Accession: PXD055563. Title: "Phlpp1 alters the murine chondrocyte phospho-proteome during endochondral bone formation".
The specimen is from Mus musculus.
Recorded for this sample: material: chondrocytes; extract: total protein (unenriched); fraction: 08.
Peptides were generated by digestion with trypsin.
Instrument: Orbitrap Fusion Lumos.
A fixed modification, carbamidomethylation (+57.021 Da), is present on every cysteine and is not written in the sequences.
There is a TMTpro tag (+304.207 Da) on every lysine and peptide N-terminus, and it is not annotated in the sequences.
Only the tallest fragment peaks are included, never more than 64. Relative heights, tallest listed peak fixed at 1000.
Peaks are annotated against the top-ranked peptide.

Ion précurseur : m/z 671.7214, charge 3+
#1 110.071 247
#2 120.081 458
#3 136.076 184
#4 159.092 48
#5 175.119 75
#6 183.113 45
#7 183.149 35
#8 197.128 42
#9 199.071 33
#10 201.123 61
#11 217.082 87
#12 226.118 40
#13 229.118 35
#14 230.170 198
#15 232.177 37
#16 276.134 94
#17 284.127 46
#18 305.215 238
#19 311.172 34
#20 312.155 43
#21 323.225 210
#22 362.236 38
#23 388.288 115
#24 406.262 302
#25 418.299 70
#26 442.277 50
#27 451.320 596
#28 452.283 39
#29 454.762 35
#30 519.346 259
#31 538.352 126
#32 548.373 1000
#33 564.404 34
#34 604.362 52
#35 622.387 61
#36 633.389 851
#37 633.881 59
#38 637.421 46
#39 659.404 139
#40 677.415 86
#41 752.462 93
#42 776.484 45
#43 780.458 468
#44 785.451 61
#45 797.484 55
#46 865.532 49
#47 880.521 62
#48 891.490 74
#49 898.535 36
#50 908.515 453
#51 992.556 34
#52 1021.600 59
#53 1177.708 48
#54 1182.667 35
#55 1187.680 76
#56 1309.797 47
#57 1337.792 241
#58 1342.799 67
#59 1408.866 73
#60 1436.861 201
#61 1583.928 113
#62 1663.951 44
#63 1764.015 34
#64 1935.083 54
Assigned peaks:
- y1 +K, 451.320
- y2 +P, 548.373
- y3 +E, 677.415
- y4 +V, 776.484
- y6 +SE, 992.556
- b1 +T, 406.262
- b2 +L, 519.346
- b3 +N, 633.389
- b4 +F, 780.458
- b5 +Q, 908.515
- b6 +I, 1021.600
- y3-H2O, 659.404
- b5-NH3, 891.490
- a4, 752.462
- a5, 880.521
- int IS-H2O, 183.113
- int SE-H2O, 199.071
- int IS, 201.123
- int SE, 217.082
- int EV, 229.118
- int FQ, 276.134
- imm F, 120.081
- tag ion, 305.215
Sequence: TLNFQISEVEPK, almost certain, 99%
Chemical formula: C79[13C]14H151N17[15N]4O27
Mass error: -0.8 ppm
Explained intensity: 64%
Cleavages seen: 10 of 11
Order not shown by the fragments: S7-E8